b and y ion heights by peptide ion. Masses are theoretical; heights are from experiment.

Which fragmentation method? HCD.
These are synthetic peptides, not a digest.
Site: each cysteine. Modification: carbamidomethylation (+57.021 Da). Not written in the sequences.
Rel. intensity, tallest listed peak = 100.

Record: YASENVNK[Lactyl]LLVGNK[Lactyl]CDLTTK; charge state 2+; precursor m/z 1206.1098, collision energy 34
147.113 48.3 y1, 235.108 55.0 b2, 248.160 56.9 y2, 322.140 48.9 b3, 349.208 100.0 y3, 462.292 51.6 y4,
565.225 37.3 b5, 577.319 74.0 y5, 664.294 72.9 b6, 778.337 24.9 b7, 978.453 93.0 b8, 1091.537 36.6 b9,
1108.530 68.9 y9

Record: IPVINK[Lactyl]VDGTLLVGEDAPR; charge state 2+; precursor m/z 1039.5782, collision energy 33
175.119 27.5 y1, 211.144 41.6 b2, 272.172 13.8 y2, 310.213 72.7 b3, 343.209 58.5 y3, 423.297 15.1 b4,
458.236 10.5 y4, 537.340 18.3 b5, 564.306 5.5 y11^2+, 587.278 6.7 y5, 644.300 50.1 y6, 737.456 17.3 b6,
743.368 22.2 y7, 836.524 8.7 b7, 856.452 20.1 y8, 951.551 7.5 b8, 969.536 19.3 y9, 983.036 6.5 y18^2+,
1070.584 11.2 y10, 1127.605 78.4 y11, 1242.632 100.0 y12, 1341.701 81.9 y13, 1541.817 23.7 y14, 1655.860 50.8 y15,
1768.944 25.2 y16, 1868.012 8.2 y17

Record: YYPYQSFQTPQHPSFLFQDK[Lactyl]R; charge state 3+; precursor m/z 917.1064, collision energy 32
175.119 27.8 y1, 245.635 0.6 y3^2+, 327.134 28.8 b2, 375.235 98.0 y2, 424.187 5.9 b3, 490.262 4.4 y3,
605.317 16.1 y9^2+, 618.321 12.5 y4, 673.846 11.7 y10^2+, 715.309 1.7 b5, 765.389 23.6 y5, 786.402 50.4 y12^2+,
819.373 4.5 b13^2+, 836.926 22.4 y13^2+, 878.473 10.6 y6, 900.955 10.1 y14^2+, 974.489 15.0 y15^2+, 1018.005 52.3 y16^2+,
1025.542 15.4 y7, 1066.499 2.0 b17^2+, 1082.035 17.3 y17^2+, 1112.573 4.8 y8, 1163.566 24.4 y18^2+, 1209.626 100.0 y9,
1212.093 30.9 y19^2+, 1346.685 17.8 y10, 1474.744 1.0 y11, 1571.797 28.8 y12, 1672.844 3.8 y13, 1800.903 2.2 y14

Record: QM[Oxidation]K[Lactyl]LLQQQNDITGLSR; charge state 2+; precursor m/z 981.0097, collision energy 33
175.119 38.6 y1, 262.151 51.9 y2, 276.101 50.0 b2, 375.235 14.5 y3, 432.257 39.7 y4, 476.217 34.0 b3,
533.304 51.6 y5, 589.301 21.1 b4, 646.388 51.3 y6, 702.385 5.2 b5, 761.415 15.3 y7, 875.458 45.3 y8,
1003.517 58.4 y9, 1131.575 78.5 y10, 1259.634 96.1 y11, 1372.718 100.0 y12, 1485.802 45.7 y13, 1685.918 28.6 y14

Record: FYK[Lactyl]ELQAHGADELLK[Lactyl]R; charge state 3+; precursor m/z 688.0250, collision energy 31
175.119 72.4 y1, 256.131 29.9 b3^2+, 311.139 19.8 b2, 375.235 6.2 y2, 377.195 3.8 b5^2+, 441.224 8.0 b6^2+,
488.319 2.2 y3, 511.255 23.4 b3, 545.272 3.7 b8^2+, 555.799 21.9 y9^2+, 573.783 3.3 b9^2+, 591.317 16.5 y10^2+,
601.403 3.8 y4, 609.301 12.5 b10^2+, 640.298 31.5 b4, 655.347 3.8 y11^2+, 711.889 23.6 y12^2+, 730.446 11.6 y5,
731.336 1.3 b12^2+, 776.410 48.5 y13^2+, 845.473 1.9 y6, 876.468 100.0 y14^2+, 881.440 4.8 b6, 952.477 2.9 b7,
958.000 12.6 y15^2+, 973.531 32.4 y8, 1110.590 29.5 y9, 1181.627 6.9 y10, 1309.686 2.3 y11, 1332.622 0.7 b11,
1551.812 2.5 y13

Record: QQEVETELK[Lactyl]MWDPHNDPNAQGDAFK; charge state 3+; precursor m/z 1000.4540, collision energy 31
147.113 11.7 y1, 183.113 3.0 y3^2+, 257.124 15.2 b2, 294.181 7.7 y2, 333.166 0.8 y6^2+, 365.218 14.5 y3,
386.167 12.7 b3, 474.233 2.8 y9^2+, 480.245 2.6 y4, 485.235 4.6 b4, 537.267 13.1 y5, 579.288 0.3 b9^2+,
614.278 3.1 b5, 657.297 17.2 y12^2+, 665.325 4.3 y6, 705.823 100.0 y13^2+, 715.326 1.0 b6, 736.362 2.6 y7,
763.337 6.8 y14^2+, 844.368 1.2 b7, 850.405 2.0 y8, 856.377 9.6 y15^2+, 912.417 0.5 b14^2+, 921.897 20.5 y16^2+,
947.458 40.5 y9, 957.452 3.5 b8, 969.439 0.2 b15^2+, 1021.955 17.2 y17^2+, 1026.952 1.2 b16^2+, 1062.485 7.7 y10,
1075.478 0.2 b17^2+, 1078.497 13.4 y18^2+, 1132.500 0.1 b18^2+, 1143.018 7.3 y19^2+, 1157.568 0.9 b9, 1176.528 10.2 y11,
1193.542 19.0 y20^2+, 1258.063 12.0 y21^2+, 1288.609 0.5 b10, 1307.598 5.0 y22^2+, 1313.587 3.8 y12, 1372.119 6.5 y23^2+,
1410.640 29.9 y13, 1474.688 0.5 b11, 1525.667 4.1 y14, 1589.715 0.2 b12, 1711.746 1.2 y15, 1842.786 1.8 y16

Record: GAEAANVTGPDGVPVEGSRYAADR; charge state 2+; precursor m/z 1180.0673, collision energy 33
175.119 54.2 y1, 258.108 13.5 b3, 290.146 13.8 y2, 329.146 12.2 b4, 361.183 12.1 y3, 432.220 25.6 y4,
595.283 27.8 y5, 613.294 21.6 b7, 868.416 9.6 b10, 1015.998 100.0 y20^2+

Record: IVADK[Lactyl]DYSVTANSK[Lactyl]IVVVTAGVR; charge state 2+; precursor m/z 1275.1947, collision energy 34
175.119 56.1 y1, 213.160 36.0 b2, 284.197 9.3 b3, 331.209 33.9 y3, 399.224 16.0 b4, 402.246 27.9 y4,
503.294 95.1 y5, 599.340 12.6 b5, 602.362 57.2 y6, 701.430 52.5 y7, 714.367 17.8 b6, 800.499 66.7 y8,
913.583 35.0 y9, 1113.699 14.2 y10, 1200.731 44.4 y11, 1314.774 71.2 y12, 1385.811 39.4 y13, 1486.859 100.0 y14,
1585.927 24.2 y15, 1672.959 41.4 y16, 1836.023 11.6 y17